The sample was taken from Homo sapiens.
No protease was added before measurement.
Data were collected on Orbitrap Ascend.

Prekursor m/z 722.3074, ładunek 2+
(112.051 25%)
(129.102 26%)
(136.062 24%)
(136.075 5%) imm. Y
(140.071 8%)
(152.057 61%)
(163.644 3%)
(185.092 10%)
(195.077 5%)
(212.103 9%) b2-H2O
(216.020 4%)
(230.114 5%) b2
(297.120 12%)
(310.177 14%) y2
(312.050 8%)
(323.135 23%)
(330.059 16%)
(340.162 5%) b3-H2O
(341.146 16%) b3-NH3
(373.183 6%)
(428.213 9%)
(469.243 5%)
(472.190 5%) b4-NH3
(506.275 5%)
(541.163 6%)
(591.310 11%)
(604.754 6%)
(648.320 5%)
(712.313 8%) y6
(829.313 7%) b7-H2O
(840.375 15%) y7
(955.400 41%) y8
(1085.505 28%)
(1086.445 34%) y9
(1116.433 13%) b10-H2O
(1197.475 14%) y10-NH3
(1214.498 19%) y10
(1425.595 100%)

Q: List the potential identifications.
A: QTQMDQDEGTKY - 0.99